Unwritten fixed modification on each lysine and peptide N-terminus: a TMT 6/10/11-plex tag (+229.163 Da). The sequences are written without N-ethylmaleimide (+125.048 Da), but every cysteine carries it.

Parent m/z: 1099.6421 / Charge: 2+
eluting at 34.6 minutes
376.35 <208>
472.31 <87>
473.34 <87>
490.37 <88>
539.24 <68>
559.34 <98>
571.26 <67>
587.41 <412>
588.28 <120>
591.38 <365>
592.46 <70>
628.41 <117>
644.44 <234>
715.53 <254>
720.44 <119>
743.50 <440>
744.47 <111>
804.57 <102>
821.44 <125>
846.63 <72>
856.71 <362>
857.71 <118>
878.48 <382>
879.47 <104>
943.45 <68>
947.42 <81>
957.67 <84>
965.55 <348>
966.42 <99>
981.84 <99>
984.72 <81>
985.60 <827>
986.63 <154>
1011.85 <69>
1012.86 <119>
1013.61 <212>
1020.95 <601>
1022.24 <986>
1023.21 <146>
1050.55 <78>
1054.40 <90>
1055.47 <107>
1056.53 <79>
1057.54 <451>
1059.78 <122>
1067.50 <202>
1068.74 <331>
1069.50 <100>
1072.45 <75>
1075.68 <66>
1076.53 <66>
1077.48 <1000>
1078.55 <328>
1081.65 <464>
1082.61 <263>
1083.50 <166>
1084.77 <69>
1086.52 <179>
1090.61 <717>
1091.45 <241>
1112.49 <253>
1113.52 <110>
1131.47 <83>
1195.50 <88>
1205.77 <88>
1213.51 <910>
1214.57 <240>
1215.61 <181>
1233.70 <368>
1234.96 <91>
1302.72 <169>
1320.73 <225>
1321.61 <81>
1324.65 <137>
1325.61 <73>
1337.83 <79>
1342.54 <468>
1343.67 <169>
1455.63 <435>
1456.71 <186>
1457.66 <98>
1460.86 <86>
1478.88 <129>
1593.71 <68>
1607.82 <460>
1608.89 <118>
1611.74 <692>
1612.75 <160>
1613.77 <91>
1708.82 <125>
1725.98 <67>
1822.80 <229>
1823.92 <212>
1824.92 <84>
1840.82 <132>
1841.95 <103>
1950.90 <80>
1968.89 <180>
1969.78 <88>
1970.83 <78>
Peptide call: KGVLETFSGTETNK (high)
Molecular formula: C89[13C]12H167N20[15N]3O30; Intensity explained: 61%; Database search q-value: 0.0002; Protein: GTP:AMP phosphotransferase AK3, mitochondrial (Ak3, Q9WTP7); Organism: Mus musculus; Neutral mass: 2197.270 Da
Explained peaks: {"y9": 1213.51, "b5": 985.60, "precursor-H2O++": 1090.61, "y13": 1611.74, "y10": 1342.54, "b11": 1607.82, "b3": 743.50, "y11": 1455.63, "b1": 587.41, "y6": 878.48, "b7": 1233.70, "y3": 591.38, "b4": 856.71, "y7": 965.55, "b6-H2O": 1068.74, "a3": 715.53, "y8": 1112.49, "y9 isotope": 1214.57, "b2": 644.44, "b13": 1822.80, "b8": 1320.73, "b13 isotope": 1823.92, "y1": 376.35, "y11 isotope": 1456.71, "b6": 1086.52, "b8-H2O": 1302.72, "y10 isotope": 1343.67, "y13 isotope": 1612.75, "b5 isotope": 986.63, "y10-H2O": 1324.65, "b10": 1478.88, "b12": 1708.82, "y5": 821.44, "b1 isotope": 588.28, "y4": 720.44, "b11 isotope": 1608.89, "b4 isotope": 857.71, "b3 isotope": 744.47, "y8 isotope": 1113.52, "y6 isotope": 879.47, "b11++ or y5-NH3": 804.57, "y7 isotope": 966.42, "a1": 559.34, "y2": 490.37, "y9-H2O": 1195.50, "y2-H2O": 472.31, "y2-NH3": 473.34, "b10-H2O": 1460.86, "a5": 957.67, "b8 isotope": 1321.61, "y7-H2O": 947.42, "y3 isotope": 592.46, "y13-H2O": 1593.71}

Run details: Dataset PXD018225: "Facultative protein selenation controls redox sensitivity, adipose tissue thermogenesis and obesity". organism=Mus musculus. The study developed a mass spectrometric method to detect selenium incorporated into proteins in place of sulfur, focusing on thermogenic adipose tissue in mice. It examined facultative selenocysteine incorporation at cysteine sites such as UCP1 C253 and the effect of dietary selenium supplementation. Peptides were generated by digestion with trypsin. Instrument used: LTQ Orbitrap Velos. Fragmentation used: CID. Expect fragment mass errors of up to 0.5 m/z.